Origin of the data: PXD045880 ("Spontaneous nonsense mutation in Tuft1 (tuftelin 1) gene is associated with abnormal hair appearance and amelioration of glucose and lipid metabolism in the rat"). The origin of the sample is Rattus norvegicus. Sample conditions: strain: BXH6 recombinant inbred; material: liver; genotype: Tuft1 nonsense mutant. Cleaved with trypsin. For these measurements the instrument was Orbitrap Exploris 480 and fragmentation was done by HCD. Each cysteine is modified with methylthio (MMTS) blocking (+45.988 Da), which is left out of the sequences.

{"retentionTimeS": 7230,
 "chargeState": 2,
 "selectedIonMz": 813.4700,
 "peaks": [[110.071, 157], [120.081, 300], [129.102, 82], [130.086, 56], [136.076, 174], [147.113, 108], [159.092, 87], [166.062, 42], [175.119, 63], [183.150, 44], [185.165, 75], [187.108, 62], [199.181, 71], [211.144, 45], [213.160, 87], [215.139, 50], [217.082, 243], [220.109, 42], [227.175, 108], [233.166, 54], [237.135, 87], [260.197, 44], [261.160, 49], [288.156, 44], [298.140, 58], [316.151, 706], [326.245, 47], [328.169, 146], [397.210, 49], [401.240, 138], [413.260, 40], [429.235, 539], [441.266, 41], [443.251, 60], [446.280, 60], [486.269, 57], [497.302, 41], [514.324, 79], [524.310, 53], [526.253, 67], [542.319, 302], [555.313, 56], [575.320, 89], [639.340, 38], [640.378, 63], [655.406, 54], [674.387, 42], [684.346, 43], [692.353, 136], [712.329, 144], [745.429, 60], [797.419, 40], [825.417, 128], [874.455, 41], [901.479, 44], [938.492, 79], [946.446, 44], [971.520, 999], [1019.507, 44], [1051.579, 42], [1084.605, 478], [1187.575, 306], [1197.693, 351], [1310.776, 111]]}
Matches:
1. TDVIILPEAVEWIK	90%
PTMs: none | Chemical formula: C77H124N16O22 | Calculated mass: 1624.9076 Da | Precursor mass error: +11.0 ppm | Share of listed intensity explained: 69% | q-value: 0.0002 | Protein: Endoplasmic reticulum aminopeptidase 1 (Erap1, Q9JJ22) | Location: 575-588 | Species: Rattus norvegicus | Neutral mass: 1624.925 Da | Order not fixed by the main ion series: T1-D2, P7-E8
Peak annotations: {"129.10": "y1-H2O", "130.09": "y1-NH3", "147.11": "y1", "159.09": "imm(W)", "183.15": "int LP-CO", "185.17": "int VI-CO", "199.18": "int II-CO", "211.14": "int LP", "213.16": "int VI", "217.08": "b2", "227.18": "int II", "260.20": "y2", "288.16": "a3", "298.14": "b3-H2O", "316.15": "b3", "326.25": "int VII", "397.21": "int PEAV", "401.24": "a4", "429.24": "b4", "446.28": "y3", "486.27": "y8 2+", "514.32": "a5", "524.31": "b5-H2O", "526.25": "int PEAVE", "542.32": "b5", "575.32": "y4", "655.41": "b6", "674.39": "y5", "712.33": "int PEAVEW", "745.43": "y6", "971.52": "y8", "1084.61": "y9", "1197.69": "y10", "1310.78": "y11"}